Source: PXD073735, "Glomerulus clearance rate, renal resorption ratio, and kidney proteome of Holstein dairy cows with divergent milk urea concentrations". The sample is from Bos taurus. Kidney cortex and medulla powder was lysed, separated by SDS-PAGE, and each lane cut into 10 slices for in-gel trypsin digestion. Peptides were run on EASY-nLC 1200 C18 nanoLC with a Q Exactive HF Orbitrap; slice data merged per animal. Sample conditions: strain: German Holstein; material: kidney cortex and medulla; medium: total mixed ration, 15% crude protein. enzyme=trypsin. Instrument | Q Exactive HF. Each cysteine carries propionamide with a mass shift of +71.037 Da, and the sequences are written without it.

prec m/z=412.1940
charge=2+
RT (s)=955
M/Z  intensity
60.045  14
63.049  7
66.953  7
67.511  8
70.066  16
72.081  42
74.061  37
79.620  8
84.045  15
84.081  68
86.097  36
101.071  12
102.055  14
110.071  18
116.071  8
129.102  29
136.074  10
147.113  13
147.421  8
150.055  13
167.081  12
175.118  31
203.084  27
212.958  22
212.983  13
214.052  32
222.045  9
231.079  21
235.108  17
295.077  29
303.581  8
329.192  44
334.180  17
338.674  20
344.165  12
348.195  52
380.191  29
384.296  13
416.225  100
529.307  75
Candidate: M[Oxidation]M[Oxidation]ISPGR
Match confidence: very high
Chemical formula: C32H58N10O11S2
Mass error: +0.8 ppm
Intensity explained: 44%
Cleavages seen: 5 of 6
Protein match: Secernin-3 (SCRN3, Q17QS0)
Position in protein: 233-239
Taxon: Bos taurus
Neutral mass: 822.373 Da
Marked peaks:
  175.118 y_1
  329.192 y_3
  416.225 y_4
  529.307 y_5
  338.674 y_6++
  295.077 b_2
  231.079 b_2-CH4SO
  344.165 b_3-CH4SO
  380.191 precursor-CH4SO++
  60.045 immonium S
  70.066 immonium P
  86.097 immonium L/I